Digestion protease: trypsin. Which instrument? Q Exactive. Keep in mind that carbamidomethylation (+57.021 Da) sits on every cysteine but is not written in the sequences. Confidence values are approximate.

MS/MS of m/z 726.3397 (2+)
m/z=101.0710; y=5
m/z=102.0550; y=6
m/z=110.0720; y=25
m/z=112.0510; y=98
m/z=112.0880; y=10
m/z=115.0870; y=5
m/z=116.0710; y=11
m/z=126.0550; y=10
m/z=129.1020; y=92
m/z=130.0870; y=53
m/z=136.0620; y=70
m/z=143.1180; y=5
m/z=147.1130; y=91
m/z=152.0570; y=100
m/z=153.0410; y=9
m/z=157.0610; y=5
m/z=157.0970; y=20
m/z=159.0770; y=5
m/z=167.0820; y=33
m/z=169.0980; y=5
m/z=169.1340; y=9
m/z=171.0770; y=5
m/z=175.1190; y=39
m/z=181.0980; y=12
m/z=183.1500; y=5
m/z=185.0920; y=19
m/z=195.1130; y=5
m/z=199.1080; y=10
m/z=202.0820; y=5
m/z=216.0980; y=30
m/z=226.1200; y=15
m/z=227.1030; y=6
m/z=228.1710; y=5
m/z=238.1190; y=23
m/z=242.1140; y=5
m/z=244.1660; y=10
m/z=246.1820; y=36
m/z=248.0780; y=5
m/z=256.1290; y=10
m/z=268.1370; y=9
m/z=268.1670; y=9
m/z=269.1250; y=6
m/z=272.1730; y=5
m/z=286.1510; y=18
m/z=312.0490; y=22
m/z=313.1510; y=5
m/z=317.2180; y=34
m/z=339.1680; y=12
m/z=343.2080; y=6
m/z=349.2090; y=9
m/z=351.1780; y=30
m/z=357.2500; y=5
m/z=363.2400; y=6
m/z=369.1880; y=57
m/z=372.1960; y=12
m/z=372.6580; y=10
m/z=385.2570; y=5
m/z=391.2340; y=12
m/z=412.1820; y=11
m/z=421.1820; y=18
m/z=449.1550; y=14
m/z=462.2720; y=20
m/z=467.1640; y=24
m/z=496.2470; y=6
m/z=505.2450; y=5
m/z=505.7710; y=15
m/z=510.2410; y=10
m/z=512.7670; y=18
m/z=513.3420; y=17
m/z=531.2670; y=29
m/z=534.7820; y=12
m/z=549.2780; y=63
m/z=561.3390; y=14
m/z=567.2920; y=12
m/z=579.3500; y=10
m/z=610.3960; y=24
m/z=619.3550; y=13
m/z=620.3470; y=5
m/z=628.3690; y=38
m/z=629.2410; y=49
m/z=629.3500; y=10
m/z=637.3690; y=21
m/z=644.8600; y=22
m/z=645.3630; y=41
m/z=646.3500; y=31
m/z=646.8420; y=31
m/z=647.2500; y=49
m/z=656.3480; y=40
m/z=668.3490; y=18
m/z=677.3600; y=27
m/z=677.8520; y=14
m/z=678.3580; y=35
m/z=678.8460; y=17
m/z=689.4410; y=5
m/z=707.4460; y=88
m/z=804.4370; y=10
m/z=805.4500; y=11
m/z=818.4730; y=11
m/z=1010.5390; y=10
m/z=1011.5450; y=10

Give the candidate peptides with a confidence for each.
ERT[+79.9663]PT[+79.9663]PPPVAVK, probability 99%

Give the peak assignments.
102.0550 a1
112.0880 R-NH3 immonium
129.1020 y1-H2O
130.0870 y1-NH3
147.1130 y1
228.1710 y2-H2O
246.1820 y2
268.1370 b2-H2O
268.1670 internal PVA
269.1250 b2-NH3
286.1510 b2
317.2180 y3
369.1880 b3-H3PO4
372.6580 b6-H3PO4++
391.2340 internal PPPV
421.1820 b7-H3PO4++
449.1550 b3-H2O
462.2720 internal PPPVA
467.1640 b3
513.3420 y5
534.7820 y10-H3PO4++
561.3390 internal PPPVAV
610.3960 y6
647.2500 b5-H3PO4
677.3600 prec-H3PO4++
707.4460 y7

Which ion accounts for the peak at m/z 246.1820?
m/z 246.1820 is y2: the last 2 residues (VK), charge 1+.

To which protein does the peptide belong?
Pre-mRNA-splicing factor cwc22 (msp-1, Q7RX84), residues 156 to 167.

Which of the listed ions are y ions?
y1, y2, y3, y5, y6 and y7.

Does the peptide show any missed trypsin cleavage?
Missed sites: 1, after R2.